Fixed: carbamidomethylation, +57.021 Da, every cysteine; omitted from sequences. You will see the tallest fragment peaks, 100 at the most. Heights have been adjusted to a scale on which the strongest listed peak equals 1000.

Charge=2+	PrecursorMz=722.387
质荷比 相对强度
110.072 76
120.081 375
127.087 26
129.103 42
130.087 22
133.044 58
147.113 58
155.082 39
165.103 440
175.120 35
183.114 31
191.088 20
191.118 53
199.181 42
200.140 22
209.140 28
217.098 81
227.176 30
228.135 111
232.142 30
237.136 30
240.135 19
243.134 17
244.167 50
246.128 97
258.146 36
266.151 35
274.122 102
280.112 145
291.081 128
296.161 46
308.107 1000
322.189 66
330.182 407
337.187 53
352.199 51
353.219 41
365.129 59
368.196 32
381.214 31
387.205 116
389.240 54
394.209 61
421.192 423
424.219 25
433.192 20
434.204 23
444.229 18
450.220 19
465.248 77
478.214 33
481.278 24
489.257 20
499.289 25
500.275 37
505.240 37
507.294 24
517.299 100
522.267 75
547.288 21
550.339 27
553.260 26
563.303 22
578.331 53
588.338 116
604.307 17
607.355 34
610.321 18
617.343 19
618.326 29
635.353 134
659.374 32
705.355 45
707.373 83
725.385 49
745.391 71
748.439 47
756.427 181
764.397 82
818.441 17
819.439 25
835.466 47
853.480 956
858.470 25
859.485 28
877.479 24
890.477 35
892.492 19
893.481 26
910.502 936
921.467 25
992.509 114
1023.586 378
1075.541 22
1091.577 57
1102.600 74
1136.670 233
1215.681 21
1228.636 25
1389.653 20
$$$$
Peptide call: FCLLGPPAAQLEK
Estimated probability: 0.99
Elemental formula: C66H106N16O18S
Theoretical neutral mass: 1442.7592 Da
Explained intensity: 64%
Bond coverage: 10 of 12
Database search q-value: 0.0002
Assigned peaks: y1 +K = 147.11, y3 +LE = 389.24, y4 +Q = 517.30, y5 +A = 588.34, y6 +A = 659.37, y7 +P = 756.43, y8 +P = 853.48, y9 +G = 910.50, y10 +L = 1023.59, y11 +L = 1136.67, b2 +FC = 308.11, b3 +L = 421.19, y1-H2O = 129.10, y1-NH3 = 130.09, y2-H2O = 258.15, y4-H2O = 499.29, y4-NH3 = 500.28, y8-H2O = 835.47, y9-H2O = 892.49, y9-NH3 = 893.48, a2 = 280.11, internal-GP-CO = 127.09, internal-GP = 155.08, internal-LL-CO = 199.18, internal-LL = 227.18, internal-PAA = 240.14, internal-LE = 243.13, internal-CL-CO = 246.13, internal-PPA = 266.15, internal-CL = 274.12, internal-PPAA = 337.19, internal-PAAQ = 368.20, internal-CLL = 387.21, internal-CLLG = 444.23, internal-PPAAQ = 465.25, internal-PAAQL = 481.28, internal-PPAAQL = 578.33, internal-PAAQLE = 610.32, F immonium = 120.08, C(cam) immonium = 133.04

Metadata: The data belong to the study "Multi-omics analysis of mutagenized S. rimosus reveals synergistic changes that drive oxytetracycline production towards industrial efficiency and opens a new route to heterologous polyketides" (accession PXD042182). The origin of the sample is Streptomyces rimosus subsp. rimosus. Recorded for this sample: material: cells. The proteins were cleaved with trypsin. Measurements were performed with Q Exactive HF as the instrument. Fragments with a clear isotope pattern were recalculated as singly charged ions.